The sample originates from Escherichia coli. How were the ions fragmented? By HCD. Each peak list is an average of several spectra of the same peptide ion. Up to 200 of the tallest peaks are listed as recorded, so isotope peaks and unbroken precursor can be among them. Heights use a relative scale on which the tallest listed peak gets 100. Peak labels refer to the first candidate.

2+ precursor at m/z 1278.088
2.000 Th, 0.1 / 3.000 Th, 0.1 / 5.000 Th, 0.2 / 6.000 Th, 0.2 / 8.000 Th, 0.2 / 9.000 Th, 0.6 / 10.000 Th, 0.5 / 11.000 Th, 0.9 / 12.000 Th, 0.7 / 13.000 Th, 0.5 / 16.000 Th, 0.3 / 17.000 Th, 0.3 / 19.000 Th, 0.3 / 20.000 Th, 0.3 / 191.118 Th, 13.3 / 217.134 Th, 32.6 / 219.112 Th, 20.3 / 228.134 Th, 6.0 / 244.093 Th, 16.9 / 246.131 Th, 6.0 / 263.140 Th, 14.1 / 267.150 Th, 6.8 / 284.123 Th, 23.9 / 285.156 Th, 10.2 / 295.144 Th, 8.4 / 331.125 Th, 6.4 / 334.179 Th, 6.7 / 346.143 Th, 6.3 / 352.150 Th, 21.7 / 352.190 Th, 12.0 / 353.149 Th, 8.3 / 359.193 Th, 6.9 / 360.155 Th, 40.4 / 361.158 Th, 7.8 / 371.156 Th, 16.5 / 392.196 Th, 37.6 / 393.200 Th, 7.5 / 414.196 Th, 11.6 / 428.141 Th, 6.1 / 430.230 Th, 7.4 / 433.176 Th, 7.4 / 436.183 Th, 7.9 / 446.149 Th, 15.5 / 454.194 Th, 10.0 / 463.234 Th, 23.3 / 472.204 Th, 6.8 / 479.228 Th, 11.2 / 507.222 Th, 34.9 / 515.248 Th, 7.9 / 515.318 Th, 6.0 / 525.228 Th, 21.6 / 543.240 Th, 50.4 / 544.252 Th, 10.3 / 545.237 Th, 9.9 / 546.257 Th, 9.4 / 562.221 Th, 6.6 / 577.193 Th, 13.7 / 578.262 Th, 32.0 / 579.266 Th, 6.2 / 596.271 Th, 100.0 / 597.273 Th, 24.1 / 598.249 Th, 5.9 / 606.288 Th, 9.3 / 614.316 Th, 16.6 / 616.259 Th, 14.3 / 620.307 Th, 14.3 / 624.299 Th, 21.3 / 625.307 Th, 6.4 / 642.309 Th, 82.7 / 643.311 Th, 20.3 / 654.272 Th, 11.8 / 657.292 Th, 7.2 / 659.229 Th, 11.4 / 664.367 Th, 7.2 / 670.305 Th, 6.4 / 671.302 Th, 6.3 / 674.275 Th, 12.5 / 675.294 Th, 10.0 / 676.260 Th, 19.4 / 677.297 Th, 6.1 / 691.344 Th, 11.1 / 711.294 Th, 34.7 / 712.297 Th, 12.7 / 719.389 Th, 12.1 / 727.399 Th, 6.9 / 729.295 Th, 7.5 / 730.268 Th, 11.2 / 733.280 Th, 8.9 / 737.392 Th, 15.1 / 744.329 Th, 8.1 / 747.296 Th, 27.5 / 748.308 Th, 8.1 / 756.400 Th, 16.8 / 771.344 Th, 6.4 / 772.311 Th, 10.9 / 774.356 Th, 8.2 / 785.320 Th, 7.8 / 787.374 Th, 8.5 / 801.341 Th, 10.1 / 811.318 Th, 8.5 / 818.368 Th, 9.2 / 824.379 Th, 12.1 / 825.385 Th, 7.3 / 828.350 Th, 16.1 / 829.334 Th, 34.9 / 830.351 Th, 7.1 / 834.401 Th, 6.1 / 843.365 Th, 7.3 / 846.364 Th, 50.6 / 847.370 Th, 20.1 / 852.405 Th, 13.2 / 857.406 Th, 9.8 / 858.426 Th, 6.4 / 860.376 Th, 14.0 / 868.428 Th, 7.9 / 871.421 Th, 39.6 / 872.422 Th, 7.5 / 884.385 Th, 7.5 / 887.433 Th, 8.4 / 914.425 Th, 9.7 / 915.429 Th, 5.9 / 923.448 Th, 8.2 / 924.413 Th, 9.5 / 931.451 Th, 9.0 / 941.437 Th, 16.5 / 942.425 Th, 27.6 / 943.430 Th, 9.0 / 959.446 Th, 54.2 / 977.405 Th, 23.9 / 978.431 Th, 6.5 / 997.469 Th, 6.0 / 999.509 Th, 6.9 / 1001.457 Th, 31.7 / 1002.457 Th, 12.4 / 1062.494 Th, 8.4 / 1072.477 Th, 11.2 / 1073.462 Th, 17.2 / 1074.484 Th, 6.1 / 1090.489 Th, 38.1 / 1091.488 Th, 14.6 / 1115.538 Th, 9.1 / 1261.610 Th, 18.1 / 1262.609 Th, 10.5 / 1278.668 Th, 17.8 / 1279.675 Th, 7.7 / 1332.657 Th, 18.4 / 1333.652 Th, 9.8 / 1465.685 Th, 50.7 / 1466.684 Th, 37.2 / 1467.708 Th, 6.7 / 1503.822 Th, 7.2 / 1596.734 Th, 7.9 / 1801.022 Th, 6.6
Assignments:
352.150: y3
596.271: y5
711.294: y6
824.379: y7
923.448: y8
1465.685: y14
1596.734: y15
285.156: b3
414.196: b4
616.259: b6
747.296: b7
846.364: b8
959.446: b9
1090.489: b10
578.262: y5-H2O
598.249: b6-H2O
729.295: b7-H2O
730.268: b7-NH3
828.350: b8-H2O
829.334: b8-NH3
941.437: b9-H2O
942.425: b9-NH3
1072.477: b10-H2O
1073.462: b10-NH3
818.368: a8
931.451: a9
1062.494: a10
284.123: internal-PDA
331.125: internal-NES
346.143: internal-DMV
359.193: internal-STAV
360.155: internal-DPF
371.156: internal-PDAS
392.196: internal-PFF
433.176: internal-SDMV
446.149: internal-NESD
463.234: internal-PFFA
472.204: internal-PDAST
507.222: internal-DPFF
543.240: internal-PDASTA
353.149: y3 13C
361.158: internal-DPF 13C
393.200: internal-PFF 13C
544.252: internal-PDASTA 13C
579.266: y5-H2O 13C
597.273: y5 13C
712.297: y6 13C
748.308: b7 13C
825.385: y7 13C
830.351: b8-NH3 13C
847.370: b8 13C
943.430: b9-NH3 13C
1091.488: b10 13C
1466.684: y14 13C
1467.708: y14 13C2
Best candidate: GINESDMVLMPDASTAVIDPFFAD (very strong)
Mods: none; Chemical formula: C112H171N25O39S2; Calculated mass: 2554.1607 Da; Bond coverage: 12 of 23; Organism: Escherichia coli